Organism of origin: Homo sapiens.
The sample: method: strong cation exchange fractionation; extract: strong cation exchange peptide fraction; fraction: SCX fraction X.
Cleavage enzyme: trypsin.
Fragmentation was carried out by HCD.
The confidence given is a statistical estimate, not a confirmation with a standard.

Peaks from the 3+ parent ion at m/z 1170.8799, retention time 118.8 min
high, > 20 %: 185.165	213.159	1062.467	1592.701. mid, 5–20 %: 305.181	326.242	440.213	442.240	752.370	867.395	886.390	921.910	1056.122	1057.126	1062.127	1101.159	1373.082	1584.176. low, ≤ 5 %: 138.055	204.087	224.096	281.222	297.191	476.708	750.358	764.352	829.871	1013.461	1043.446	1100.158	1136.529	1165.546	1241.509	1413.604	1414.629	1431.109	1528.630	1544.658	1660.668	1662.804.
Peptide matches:
1. LVIPGGIDTSTHFHQTFMNATC(+57.02)VDDFYHGTK selected as M+1 - very likely, 85%
Modifications: carbamidomethylation on C22; Calculated mass: 3508.6180 Da; Explained intensity: 77%; Protein's organism: Homo sapiens; Stretches of unproven order: L1-V2, P4-D8, T9-N19, A20-D24, F26-Y27, G29-K31
Identified fragments:
m/z 185.165: a2
m/z 213.159: b2
m/z 305.181: y3
m/z 326.242: b3
m/z 440.213: int(PGGID)
m/z 442.240: y4
m/z 752.370: y6
m/z 867.395: y7
m/z 1062.127: y28^3
m/z 1062.467: y28^3 M+1
m/z 1373.082: y23^2
m/z 1413.604: y12
m/z 1584.176: y28-NH3^2
m/z 1592.701: y28^2